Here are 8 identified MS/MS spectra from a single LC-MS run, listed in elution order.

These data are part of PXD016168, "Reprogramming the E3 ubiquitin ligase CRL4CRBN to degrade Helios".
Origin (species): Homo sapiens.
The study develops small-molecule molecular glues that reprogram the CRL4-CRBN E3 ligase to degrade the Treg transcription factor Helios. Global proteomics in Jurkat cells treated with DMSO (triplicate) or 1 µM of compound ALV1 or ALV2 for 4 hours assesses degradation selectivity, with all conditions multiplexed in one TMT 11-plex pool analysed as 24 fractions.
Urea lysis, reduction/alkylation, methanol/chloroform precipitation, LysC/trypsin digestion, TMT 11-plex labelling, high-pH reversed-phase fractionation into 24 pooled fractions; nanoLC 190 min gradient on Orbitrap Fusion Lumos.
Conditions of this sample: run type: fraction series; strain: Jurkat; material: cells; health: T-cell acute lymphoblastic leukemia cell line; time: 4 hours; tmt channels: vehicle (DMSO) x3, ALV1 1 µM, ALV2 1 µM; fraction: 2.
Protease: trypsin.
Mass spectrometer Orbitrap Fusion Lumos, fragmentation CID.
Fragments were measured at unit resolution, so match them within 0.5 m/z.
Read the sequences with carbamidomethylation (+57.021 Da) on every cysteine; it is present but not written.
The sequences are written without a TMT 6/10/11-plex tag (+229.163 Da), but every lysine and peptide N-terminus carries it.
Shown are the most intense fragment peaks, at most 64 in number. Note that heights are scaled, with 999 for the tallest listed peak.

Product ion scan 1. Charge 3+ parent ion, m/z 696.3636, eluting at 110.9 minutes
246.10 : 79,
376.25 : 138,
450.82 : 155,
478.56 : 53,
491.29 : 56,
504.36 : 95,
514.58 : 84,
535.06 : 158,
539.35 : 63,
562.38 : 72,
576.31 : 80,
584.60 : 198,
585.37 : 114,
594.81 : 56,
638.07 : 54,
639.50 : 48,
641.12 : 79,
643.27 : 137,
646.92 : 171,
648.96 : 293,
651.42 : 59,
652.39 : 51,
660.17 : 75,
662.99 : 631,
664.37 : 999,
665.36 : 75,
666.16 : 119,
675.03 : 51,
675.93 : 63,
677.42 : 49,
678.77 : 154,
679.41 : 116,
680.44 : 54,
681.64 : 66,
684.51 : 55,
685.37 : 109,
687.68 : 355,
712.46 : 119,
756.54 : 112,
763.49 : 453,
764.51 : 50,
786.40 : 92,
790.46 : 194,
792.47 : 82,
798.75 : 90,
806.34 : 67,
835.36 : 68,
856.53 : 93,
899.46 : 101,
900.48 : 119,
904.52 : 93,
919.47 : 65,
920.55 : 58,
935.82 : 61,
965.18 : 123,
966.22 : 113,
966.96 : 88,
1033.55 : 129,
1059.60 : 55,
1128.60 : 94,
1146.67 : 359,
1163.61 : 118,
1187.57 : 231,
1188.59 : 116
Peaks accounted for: y1+ +K = 376.25, y2+ +Q = 504.36, y3+ +C = 664.37, y4+ +V = 763.49, y5+ +H = 900.48, y7++ +GA = 514.58, y9++ +LC = 651.42, y11++ +PL = 756.54, b2+ +CW = 576.31, b4+ +PL = 786.40, b5+ +L = 899.46, b6+ +C = 1059.60, b8+ +GA = 1187.57, b9++ +H = 662.99, b10++ +V = 712.46, b11++ +C = 792.47, b12++ +Q = 856.53, y3+ isotope = 665.36, y4+ isotope = 764.51
Best match: CWPLLCGAHVCQK
P(correct): 99%
Precursor error: +0.5 ppm; Stretches of unproven order: C1-W2, P3-L4, G7-A8

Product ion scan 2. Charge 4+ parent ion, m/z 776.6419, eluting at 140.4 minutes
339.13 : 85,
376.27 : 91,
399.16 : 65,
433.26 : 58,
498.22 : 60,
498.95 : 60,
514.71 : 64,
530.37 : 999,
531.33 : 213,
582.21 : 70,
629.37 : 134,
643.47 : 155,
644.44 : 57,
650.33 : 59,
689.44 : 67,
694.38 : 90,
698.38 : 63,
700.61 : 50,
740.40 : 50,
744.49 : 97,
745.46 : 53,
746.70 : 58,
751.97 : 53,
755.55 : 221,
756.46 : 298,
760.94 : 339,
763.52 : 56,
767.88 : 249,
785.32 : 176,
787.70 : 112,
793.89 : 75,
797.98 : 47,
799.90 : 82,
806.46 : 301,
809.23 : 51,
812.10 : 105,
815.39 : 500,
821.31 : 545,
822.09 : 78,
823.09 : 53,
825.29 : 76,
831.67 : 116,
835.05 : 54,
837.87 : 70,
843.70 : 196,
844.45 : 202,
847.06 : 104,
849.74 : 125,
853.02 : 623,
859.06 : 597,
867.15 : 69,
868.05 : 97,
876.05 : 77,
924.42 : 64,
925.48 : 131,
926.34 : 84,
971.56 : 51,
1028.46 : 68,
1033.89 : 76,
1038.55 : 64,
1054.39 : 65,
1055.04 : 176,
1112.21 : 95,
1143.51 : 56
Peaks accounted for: y1+ +K = 376.27, y2+ +G = 433.26, y3+ +P = 530.37, y4+ +L = 643.47, y5+ +T = 744.49, y10++ = 698.38, y11++ +N = 755.55, y12++ +L = 812.10, y13++ +Q = 876.05, y21+++ = 868.05, b3+ +CLF = 650.33, b7+ = 1038.55, b12++ = 797.98, b17++ = 1112.21, b18+++ +H = 787.70, b19+++ +T = 821.31, b20+++ +L = 859.06, b6+ or y14++ = 925.48, y3+ isotope = 531.33, y4+ isotope = 644.44, y5+ isotope = 745.46
Best match: CLFMSGLSEVQLNHM(+15.99)DDHTLPGK
P(correct): 99%
Precursor error: +1.4 ppm; Stretches of unproven order: C1-L2, M4-L7, S8-V10, H14-D17

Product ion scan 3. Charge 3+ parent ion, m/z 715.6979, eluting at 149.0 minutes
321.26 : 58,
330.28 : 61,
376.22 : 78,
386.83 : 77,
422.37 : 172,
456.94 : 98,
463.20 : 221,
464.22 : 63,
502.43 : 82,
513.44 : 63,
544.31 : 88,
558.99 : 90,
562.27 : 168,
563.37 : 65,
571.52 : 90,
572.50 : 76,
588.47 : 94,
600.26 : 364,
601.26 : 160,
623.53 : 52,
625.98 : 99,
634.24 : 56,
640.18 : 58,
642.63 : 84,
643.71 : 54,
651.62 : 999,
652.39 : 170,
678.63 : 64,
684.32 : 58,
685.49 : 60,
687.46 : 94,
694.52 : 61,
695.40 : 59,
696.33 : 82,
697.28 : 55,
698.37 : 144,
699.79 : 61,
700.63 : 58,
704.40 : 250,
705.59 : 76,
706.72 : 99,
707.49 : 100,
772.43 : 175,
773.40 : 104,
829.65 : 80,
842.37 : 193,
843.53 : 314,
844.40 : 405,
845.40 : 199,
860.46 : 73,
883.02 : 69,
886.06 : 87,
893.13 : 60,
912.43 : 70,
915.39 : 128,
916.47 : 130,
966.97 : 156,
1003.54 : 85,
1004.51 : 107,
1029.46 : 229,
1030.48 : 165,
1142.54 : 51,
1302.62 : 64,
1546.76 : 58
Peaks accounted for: y3+ +NSR = 376.22, y4+ +S = 463.20, y5+ +H = 600.26, y7+ +ML = 844.40, y8+ +A = 915.39, y9+ +N = 1029.46, y10+ +L = 1142.54, y11+ +C = 1302.62, y12++ +A = 687.46, b4+ = 562.27, b6+ +PL = 772.43, b7+ +A = 843.53, b7++ = 422.37, b8+ +C = 1003.54, b8++ = 502.43, b9++ +L = 558.99, b14++ = 842.37, y6-NH3+ = 696.33, b4-H2O+ = 544.31, b11++ or y11++ = 651.62, y4+ isotope = 464.22, b4+ isotope = 563.37, y5+ isotope = 601.26, y7+ isotope = 845.40, y9+ isotope = 1030.48
Best match: SGTSPLACLNAMLHSNSR
P(correct): 99%
Precursor error: +2.3 ppm; Stretches of unproven order: S1-S4, P5-L6, M12-L13, N16-R18

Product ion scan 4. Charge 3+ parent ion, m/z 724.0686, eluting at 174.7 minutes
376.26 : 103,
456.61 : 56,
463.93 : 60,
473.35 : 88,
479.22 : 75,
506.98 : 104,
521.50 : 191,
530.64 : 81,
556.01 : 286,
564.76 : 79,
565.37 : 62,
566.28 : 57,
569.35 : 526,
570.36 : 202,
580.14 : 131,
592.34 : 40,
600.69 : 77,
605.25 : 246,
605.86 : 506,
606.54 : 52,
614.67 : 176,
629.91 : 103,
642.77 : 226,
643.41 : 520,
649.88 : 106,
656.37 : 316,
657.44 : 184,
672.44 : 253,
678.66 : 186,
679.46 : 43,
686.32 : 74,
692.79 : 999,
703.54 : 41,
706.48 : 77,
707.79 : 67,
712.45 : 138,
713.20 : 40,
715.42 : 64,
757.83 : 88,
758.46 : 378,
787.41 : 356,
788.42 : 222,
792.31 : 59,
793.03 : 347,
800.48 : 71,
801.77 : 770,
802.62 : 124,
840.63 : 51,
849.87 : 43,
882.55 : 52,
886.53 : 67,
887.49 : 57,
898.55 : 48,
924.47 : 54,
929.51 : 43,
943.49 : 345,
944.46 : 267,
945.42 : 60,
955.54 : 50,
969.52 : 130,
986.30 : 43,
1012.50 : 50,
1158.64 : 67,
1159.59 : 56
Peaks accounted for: y5+ = 569.35, y6+ +S = 656.37, y7+ +M = 787.41, y8+ +V = 886.53, y9+ +G = 943.49, y13++ = 672.44, b7++ = 521.50, b9++ +SV = 614.67, b10++ +G = 642.77, b11++ +V = 692.79, b12++ +M = 757.83, b13++ +S = 801.77, b9-H2O++ = 605.25, y5+ isotope = 570.36, y7+ isotope = 788.42
Best match: LLHSFVDSVGVMSPPLSR
P(correct): 99%
Precursor error: +1.0 ppm; Stretches of unproven order: L1-F5, V6-D7, S8-V9, P14-R18

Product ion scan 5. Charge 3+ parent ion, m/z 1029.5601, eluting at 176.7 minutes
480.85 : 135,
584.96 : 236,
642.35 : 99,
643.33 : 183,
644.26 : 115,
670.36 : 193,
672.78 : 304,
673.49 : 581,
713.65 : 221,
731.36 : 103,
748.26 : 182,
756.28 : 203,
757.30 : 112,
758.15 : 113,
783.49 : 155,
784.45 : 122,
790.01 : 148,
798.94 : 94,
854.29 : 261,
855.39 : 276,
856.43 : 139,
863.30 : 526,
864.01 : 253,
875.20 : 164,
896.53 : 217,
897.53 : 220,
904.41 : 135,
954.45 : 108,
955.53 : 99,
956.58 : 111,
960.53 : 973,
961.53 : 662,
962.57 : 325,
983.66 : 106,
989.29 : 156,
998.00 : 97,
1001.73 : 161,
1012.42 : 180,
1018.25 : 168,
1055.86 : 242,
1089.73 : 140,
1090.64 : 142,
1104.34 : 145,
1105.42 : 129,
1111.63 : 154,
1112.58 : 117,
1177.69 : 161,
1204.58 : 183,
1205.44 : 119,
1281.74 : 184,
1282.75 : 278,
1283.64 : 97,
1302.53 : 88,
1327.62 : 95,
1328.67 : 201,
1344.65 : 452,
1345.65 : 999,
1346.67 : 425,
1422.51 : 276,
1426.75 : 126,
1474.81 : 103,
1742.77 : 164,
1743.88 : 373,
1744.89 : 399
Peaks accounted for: y7+ = 960.53, y7++ = 480.85, y11+ = 1344.65, y11++ = 672.78, y15++ = 875.20, b4+ = 670.36, b5+ +I = 783.49, b6+ +L = 896.53, b7+ +S = 983.66, b8+ +Q = 1111.63, b9++ +G = 584.96, b10+ +L = 1281.74, b15+ = 1742.77, a4+ = 642.35, y6+ or b15-H2O++ = 863.30, b24++ or y11-NH3+ = 1327.62, y7+ isotope = 961.53
Best match: AIQQILSQGLGSSTEPASEPSTELGK
P(correct): 90%
Precursor error: +1.2 ppm; Stretches of unproven order: A1-Q4, S12-E15, P16-E19, P20-K26

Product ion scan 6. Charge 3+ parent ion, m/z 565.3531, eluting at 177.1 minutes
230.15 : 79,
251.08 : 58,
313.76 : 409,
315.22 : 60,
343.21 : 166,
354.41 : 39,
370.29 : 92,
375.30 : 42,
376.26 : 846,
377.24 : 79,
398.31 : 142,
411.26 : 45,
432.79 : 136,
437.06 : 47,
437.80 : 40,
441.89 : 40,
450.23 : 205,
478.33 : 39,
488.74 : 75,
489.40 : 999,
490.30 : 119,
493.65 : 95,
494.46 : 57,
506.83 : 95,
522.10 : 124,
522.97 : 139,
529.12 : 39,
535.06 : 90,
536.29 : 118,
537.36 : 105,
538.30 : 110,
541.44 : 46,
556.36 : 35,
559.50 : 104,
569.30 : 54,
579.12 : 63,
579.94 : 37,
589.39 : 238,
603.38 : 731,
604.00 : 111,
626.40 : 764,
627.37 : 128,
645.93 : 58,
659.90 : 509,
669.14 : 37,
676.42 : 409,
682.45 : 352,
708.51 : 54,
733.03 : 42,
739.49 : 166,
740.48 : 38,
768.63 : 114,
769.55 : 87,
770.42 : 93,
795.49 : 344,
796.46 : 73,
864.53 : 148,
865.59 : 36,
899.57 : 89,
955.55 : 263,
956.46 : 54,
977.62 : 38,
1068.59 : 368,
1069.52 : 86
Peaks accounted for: y1+ +K = 376.26, y2+ +L = 489.40, y3+ +H = 626.40, y3++ = 313.76, y4+ +I = 739.49, y4++ = 370.29, y5+ +C = 899.57, y5++ = 450.23, y6++ +L = 506.83, y9++ +PEI = 676.42, b1+ +L = 343.21, b3+ +PE = 569.30, b4+ +I = 682.45, b5+ +L = 795.49, b5++ = 398.31, b6+ +C = 955.55, b6++ = 478.33, b7+ +I = 1068.59, b7++ = 535.06, b8++ +H = 603.38, b9++ +L = 659.90, a1+ = 315.22, a3+ = 541.44, precursor-H2O+++ = 559.50, y1+ isotope = 377.24, y2+ isotope = 490.30, y3+ isotope = 627.37, y4+ isotope = 740.48, b5+ isotope = 796.46, b6+ isotope = 956.46, b7+ isotope = 1069.52
Best match: LPEILCIHLK
P(correct): 99%
Precursor error: +0.5 ppm; Stretches of unproven order: P2-E3

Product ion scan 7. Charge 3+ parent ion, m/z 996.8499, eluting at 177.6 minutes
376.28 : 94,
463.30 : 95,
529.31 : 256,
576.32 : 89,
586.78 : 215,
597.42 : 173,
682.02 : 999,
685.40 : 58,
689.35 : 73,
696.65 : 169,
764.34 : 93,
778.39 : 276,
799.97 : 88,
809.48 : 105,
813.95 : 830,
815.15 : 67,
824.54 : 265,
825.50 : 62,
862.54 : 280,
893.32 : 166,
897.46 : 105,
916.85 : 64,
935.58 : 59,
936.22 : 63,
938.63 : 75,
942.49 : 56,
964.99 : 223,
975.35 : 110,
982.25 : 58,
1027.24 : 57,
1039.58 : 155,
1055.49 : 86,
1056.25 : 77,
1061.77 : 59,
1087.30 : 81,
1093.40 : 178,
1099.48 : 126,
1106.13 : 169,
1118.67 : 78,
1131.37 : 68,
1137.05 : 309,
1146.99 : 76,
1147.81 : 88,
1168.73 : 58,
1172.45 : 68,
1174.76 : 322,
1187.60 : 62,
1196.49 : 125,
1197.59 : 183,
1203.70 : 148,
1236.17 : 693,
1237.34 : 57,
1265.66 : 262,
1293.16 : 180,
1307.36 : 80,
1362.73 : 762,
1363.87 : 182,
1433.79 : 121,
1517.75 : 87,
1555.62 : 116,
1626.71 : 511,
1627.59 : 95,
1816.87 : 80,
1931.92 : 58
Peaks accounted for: y5+ = 597.42, y7+ +IV = 809.48, y8+ +E = 938.63, y9+ +T = 1039.58, y10+ +E = 1168.73, y11+ +P = 1265.66, y12+ +P = 1362.73, y12++ = 682.02, y13+ +A = 1433.79, y16+ +YGY = 1816.87, b4+ = 685.40, b6+ +PC = 942.49, b7++ +D = 529.31, b8+ +D = 1172.45, b8++ = 586.78, b11+ +YGY = 1555.62, b11++ = 778.39, b12+ +A = 1626.71, b12++ = 813.95, b13++ +P = 862.54, b15++ +PE = 975.35, b18++ +TEI = 1146.99, b19++ +V = 1196.49, b5-H2O+ = 764.34, b19-H2O++ = 1187.60, b20-H2O++ = 1236.17, y12+ isotope = 1363.87, b12+ isotope = 1627.59
Best match: RGELPCDDYGYAPPETEIVPLVLR
P(correct): 99%
Precursor error: +0.4 ppm; Stretches of unproven order: R1-L4, P5-C6, Y9-Y11, P20-R24

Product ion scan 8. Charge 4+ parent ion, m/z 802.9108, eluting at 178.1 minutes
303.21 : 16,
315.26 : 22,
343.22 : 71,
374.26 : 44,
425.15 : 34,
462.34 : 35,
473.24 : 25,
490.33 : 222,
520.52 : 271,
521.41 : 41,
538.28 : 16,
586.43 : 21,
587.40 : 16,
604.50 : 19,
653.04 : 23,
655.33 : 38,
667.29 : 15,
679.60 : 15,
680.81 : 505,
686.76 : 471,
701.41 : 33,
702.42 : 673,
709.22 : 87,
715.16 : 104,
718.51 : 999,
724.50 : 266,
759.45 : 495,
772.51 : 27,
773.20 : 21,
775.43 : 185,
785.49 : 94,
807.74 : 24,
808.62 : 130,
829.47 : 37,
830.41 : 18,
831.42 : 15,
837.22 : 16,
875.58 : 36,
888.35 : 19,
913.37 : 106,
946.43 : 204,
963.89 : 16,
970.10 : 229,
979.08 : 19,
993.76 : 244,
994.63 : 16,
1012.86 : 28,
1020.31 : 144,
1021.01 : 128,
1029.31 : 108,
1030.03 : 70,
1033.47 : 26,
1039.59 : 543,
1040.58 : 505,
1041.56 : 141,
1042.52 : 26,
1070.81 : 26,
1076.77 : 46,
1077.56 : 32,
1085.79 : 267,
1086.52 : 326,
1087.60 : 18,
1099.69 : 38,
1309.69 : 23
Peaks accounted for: y4+ = 374.26, y5+ +V = 473.24, y6+ +L = 586.43, y7+ +D = 701.41, y8+ +Q = 829.47, y10+ +PL = 1039.59, y10++ = 520.52, y19++ = 1070.81, b10++ = 772.51, b15++ = 1029.31, b15+++ = 686.76, b16++ +I = 1085.79, y8+ isotope = 830.41
Best match: FHAHYIAQCWAPEDTIPLQDLVAAGR
P(correct): 99%
Precursor error: +0.4 ppm; Stretches of unproven order: F1-A7, Q8-W10, A11-T15, P17-L18, A23-R26